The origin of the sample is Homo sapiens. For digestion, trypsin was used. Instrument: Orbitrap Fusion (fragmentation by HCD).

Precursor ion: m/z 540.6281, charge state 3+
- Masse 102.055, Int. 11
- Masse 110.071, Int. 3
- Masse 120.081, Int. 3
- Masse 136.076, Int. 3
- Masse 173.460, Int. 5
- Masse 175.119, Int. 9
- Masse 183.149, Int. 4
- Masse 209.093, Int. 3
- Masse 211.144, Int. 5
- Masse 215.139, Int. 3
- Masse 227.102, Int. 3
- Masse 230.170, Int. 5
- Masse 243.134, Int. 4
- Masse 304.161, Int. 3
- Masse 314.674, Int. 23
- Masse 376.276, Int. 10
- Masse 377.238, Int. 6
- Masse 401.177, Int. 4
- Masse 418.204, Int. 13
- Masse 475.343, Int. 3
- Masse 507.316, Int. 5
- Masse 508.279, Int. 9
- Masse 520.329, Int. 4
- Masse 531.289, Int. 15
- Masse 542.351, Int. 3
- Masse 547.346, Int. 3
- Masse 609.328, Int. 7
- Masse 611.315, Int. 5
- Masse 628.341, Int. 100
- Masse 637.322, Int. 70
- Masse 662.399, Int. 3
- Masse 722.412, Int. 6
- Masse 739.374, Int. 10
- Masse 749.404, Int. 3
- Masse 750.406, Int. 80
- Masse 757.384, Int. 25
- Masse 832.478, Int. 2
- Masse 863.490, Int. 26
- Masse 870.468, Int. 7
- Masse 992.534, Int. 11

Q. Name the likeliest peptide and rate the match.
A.
1. (+229.16)-FMELLEPLNER	almost certain, 99%

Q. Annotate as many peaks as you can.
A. imm(E) (102.055); imm(F) (120.081); y1 (175.119); PL-CO internal (183.149); EP-H2O internal (209.093); PL internal (211.144); EL-CO internal (215.139); EP internal (227.102); whole tag (230.170); EL internal (243.134); y2 (304.161); y5^2 (314.674); b1 (377.238); y3-NH3 (401.177); y3 (418.204); b2 (508.279); y4 (531.289); a3 (609.328); y5-NH3 (611.315); y5 (628.341); b3 (637.322); a4 (722.412); y6-H2O (739.374); b4 (750.406); y6 (757.384); b5 (863.490); y7 (870.468); b6 (992.534)

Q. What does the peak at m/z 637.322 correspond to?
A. m/z: 637.322 | Ion: b3 | Description: the first 3 residues (FME), charge 1+

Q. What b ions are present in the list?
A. b1, b2, b3, b4, b5 and b6.